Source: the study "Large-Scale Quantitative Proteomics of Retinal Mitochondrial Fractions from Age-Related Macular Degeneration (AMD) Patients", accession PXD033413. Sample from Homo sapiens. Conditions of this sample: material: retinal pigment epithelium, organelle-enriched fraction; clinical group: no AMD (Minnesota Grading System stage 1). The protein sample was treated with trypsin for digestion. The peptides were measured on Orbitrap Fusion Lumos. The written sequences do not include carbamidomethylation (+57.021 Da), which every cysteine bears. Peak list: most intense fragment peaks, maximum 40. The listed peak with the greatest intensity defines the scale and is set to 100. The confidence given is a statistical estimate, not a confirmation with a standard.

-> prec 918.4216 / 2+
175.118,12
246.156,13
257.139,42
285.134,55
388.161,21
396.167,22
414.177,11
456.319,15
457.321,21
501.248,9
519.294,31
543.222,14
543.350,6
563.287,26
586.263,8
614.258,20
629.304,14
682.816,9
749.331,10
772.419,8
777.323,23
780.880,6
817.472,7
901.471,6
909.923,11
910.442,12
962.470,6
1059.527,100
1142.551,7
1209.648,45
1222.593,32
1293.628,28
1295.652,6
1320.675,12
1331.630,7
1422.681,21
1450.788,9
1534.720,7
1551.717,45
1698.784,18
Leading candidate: HFEEAYPNCTVLEAR (99%)
Mods: only the fixed ones
Theoretical neutral mass: 1834.8308 Da
Mass error: -1.2 ppm
Intensity explained: 63%
Source protein: Mechanosensitive cation channel TMEM63B (TMEM63B, Q5T3F8)
Observed mass: 1834.829 Da
Fragment ions:
175.118,12 "y1"
246.156,13 "y2"
257.139,42 "a2"
285.134,55 "b2"
388.161,21 "unknown"
396.167,22 "b3-H2O"
414.177,11 "b3"
456.319,15 "unknown"
457.321,21 "unknown"
501.248,9 "unknown"
519.294,31 "unknown"
543.222,14 "b4"
543.350,6 "unknown"
563.287,26 "unknown"
586.263,8 "a5"
614.258,20 "b5"
629.304,14 "unknown"
682.816,9 "unknown"
749.331,10 "a6"
772.419,8 "unknown"
777.323,23 "b6"
780.880,6 "unknown"
817.472,7 "unknown"
901.471,6 "unknown"
909.923,11 "precursor-NH3++"
910.442,12 "unknown"
962.470,6 "y8"
1059.527,100 "y9"
1142.551,7 "unknown"
1209.648,45 "unknown"
1222.593,32 "y10"
1293.628,28 "y11"
1295.652,6 "unknown"
1320.675,12 "unknown"
1331.630,7 "unknown"
1422.681,21 "y12"
1450.788,9 "unknown"
1534.720,7 "unknown"
1551.717,45 "y13"
1698.784,18 "y14"